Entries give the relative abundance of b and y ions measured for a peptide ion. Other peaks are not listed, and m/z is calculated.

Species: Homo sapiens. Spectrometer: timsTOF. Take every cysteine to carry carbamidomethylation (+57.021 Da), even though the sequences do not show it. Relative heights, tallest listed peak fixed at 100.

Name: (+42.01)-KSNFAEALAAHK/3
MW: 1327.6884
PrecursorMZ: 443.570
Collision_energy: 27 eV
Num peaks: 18
284.172 90 y2
295.650 72 b5++
355.209 41 y3
372.188 100 b3
395.690 50 b7++
426.246 58 y4
519.256 80 b4
536.283 34 y10++
539.330 51 y5
579.799 14 y11++
590.293 36 b5
591.799 20 b11++
610.367 36 y6
719.336 97 b6
739.410 40 y7
790.373 27 b7
810.447 22 y8
1045.531 38 b10

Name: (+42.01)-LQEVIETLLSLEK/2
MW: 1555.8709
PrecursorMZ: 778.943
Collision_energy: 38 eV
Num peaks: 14
284.160 58 b2
413.203 37 b3
476.271 58 y4
512.271 100 b4
589.356 48 y5
625.356 100 b5
702.440 88 y6
754.398 62 b6
803.487 31 y7
932.530 74 y8
1045.614 28 y9
1081.614 44 b9
1144.682 55 y10
1273.725 50 y11

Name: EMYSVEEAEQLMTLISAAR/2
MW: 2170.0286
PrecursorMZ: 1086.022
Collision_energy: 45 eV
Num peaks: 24
261.090 65 b2
317.193 92 y3
404.225 75 y4
424.154 74 b3
511.186 59 b4
517.309 39 y5
610.254 24 b5
630.393 100 y6
731.441 65 y7
739.297 70 b6
862.482 40 y8
868.339 60 b7
939.376 49 b8
975.566 54 y9
1068.419 67 b9
1103.624 17 y10
1196.478 49 b10
1232.667 33 y11
1303.704 47 y12
1309.562 35 b11
1440.602 31 b12
1541.650 31 b13
1561.789 54 y14
1654.734 32 b14

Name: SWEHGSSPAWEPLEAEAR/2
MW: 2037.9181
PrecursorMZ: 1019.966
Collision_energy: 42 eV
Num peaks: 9
375.199 98 y3
540.220 85 b4
597.242 79 b5
771.306 46 b7
785.415 43 y7
914.458 44 y8
1254.517 35 b11
1268.627 48 y11
1355.659 100 y12

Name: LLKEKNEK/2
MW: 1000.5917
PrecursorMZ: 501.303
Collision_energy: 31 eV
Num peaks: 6
227.175 21 b2
390.198 27 y3
612.408 17 b5
647.336 14 y5
775.431 100 y6
888.515 10 y7

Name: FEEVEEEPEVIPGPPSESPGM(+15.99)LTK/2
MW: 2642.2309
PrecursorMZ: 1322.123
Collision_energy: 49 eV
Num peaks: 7
763.314 51 b6
1159.566 92 y11
1216.588 56 y12
1217.521 40 b10
1313.641 87 y13
1330.605 86 b11
1426.725 100 y14

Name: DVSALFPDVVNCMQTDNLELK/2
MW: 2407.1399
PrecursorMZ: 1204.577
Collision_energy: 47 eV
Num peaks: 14
373.172 28 b4
486.256 20 b5
616.366 14 y5
633.324 100 b6
730.377 20 b7
731.393 25 y6
832.441 14 y7
944.472 37 b9
960.500 18 y8
1043.541 21 b10
1091.540 44 y9
1365.614 21 y11
1464.682 18 y12
1678.777 18 y14

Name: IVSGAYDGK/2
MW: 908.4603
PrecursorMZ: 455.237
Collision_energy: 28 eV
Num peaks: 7
319.161 100 y3
482.225 88 y4
553.262 53 y5
591.314 26 b6
610.283 51 y6
697.315 47 y7
796.384 36 y8

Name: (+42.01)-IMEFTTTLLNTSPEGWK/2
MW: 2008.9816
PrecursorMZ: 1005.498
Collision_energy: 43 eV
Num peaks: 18
333.192 78 y2
390.214 63 y3
416.185 48 b3
519.256 65 y4
563.253 94 b4
616.309 74 y5
664.301 49 b5
703.341 78 y6
804.389 87 y7
918.432 100 y8
979.480 85 b8
1031.516 58 y9
1092.565 55 b9
1144.600 80 y10
1245.647 98 y11
1307.655 30 b11
1346.695 45 y12
1491.740 51 b13